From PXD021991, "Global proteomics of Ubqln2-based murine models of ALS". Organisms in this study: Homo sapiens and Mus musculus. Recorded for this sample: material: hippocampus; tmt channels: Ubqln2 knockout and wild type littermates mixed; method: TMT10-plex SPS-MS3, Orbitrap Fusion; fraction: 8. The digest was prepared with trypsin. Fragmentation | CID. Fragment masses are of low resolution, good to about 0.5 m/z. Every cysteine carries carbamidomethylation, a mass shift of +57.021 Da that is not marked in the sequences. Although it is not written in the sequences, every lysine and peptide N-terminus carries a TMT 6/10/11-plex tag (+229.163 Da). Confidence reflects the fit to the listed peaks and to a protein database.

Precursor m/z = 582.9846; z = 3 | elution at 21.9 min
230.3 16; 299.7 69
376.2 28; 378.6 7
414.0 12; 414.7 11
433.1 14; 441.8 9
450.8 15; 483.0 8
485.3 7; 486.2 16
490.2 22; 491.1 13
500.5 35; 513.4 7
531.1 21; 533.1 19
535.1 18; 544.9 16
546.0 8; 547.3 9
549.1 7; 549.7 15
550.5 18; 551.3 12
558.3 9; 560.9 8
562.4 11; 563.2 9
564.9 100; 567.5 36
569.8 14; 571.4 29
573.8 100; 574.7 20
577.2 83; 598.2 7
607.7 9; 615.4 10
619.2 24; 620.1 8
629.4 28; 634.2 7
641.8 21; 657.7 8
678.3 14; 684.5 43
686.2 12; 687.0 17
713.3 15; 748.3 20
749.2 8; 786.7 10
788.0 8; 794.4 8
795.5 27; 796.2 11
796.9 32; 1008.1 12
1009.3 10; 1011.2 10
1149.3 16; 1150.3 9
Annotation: y1 at 376.2; y2 at 490.2; y3 at 619.2; y4 at 748.3; y8 at 1149.3; b2 at 483.0; b3 at 598.2; b3++ at 299.7; b6++ at 450.8; b7++ at 500.5; b8++ at 564.9; b9++ at 629.4; b10++ at 686.2; b6-H2O++ at 441.8; parent-H2O+++ at 577.2; y3 iso1 at 620.1; y4 iso1 at 749.2; y8 iso1 at 1150.3
First choice: RPDSQSVEENK
Est. probability: 99%
Alternative assignments: -
Modifications: only the fixed ones
Formula: C67[13C]8H125N19[15N]2O26
Share of listed intensity explained: 40%
Backbone bonds with an ion: 7 of 10
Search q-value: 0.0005
From protein: Zinc finger protein 608 (Znf608, Q56A10)
Taxon: Mus musculus
Residues the ladder does not order: R1-P2, S4-S6